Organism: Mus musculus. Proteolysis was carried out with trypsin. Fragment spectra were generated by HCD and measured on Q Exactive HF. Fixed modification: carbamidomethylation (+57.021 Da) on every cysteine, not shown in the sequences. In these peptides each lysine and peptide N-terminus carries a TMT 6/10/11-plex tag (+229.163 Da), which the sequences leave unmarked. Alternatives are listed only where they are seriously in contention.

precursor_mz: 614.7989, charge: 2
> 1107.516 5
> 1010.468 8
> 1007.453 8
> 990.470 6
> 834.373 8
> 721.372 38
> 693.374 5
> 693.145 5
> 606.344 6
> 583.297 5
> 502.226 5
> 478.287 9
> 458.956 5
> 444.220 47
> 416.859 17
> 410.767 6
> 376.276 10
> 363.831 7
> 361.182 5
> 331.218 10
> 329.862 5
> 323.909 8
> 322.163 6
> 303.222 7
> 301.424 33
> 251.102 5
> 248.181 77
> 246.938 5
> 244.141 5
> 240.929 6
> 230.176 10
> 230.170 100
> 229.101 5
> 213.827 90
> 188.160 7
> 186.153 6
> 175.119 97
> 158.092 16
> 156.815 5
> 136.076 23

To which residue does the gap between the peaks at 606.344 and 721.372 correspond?
The gap amounts to 115.028; the matching residue is aspartate (D) at residue mass 115.027.

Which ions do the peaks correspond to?
158.092 is y1-NH3, 175.119 is y1, 230.170 is whole tag, 303.222 is a1, 331.218 is b1, 361.182 is y3, 444.220 is y4-CH4SO, 478.287 is b2, 606.344 is b3, 693.374 is a4, 721.372 is b4, 834.373 is y7-CH4SO, 990.470 is b7-CH4SO

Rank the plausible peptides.
TFQDM[Oxidation]ADR
How sure: confident